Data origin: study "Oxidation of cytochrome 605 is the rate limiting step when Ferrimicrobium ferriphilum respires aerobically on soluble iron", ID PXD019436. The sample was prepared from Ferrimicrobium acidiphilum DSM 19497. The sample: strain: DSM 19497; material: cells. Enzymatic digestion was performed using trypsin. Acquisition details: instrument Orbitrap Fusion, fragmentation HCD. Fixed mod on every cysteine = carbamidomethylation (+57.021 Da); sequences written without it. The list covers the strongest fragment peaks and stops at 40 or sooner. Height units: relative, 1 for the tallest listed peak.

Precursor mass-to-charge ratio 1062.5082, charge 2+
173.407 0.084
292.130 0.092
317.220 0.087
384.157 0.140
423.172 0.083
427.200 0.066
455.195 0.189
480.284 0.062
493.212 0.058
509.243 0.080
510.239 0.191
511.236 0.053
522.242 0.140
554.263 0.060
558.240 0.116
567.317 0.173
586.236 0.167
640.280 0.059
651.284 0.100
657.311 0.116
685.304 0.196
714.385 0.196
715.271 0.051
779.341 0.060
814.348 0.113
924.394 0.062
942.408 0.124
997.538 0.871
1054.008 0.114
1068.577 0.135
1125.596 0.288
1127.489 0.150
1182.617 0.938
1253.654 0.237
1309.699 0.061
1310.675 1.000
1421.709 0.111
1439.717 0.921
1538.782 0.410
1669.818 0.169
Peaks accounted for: y3 = 317.22; y4 = 480.28; y5 = 567.32; y6 = 714.39; y9 = 997.54; y10 = 1068.58; y11 = 1125.60; y12 = 1182.62; y13 = 1253.65; y14 = 1310.68; y15 = 1439.72; y16 = 1538.78; y17 = 1669.82; b3 = 384.16; b4 = 455.20; b5 = 586.24; b6 = 685.30; b7 = 814.35; b9 = 942.41; b12 = 1127.49; y15-H2O = 1421.71; b9-H2O = 924.39; a4 = 427.20; a5 = 558.24; a6 = 657.31; parent-NH3++ = 1054.01; int(GYA) = 292.13; int(GYAM) = 423.17
Assignment: YGYAMVEGAGGAPSVFSYGLK - 99%
Elemental formula: C98H142N22O29S
Explained intensity: 88%
Backbone bonds with an ion: 14 of 20
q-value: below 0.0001
Protein: Leucine-binding protein domain-containing protein (FEAC_09740, A0A0D8FYA6)
Taxon: Ferrimicrobium acidiphilum
Order not shown by the fragments: Y1-Y3, P13-V15, G19-K21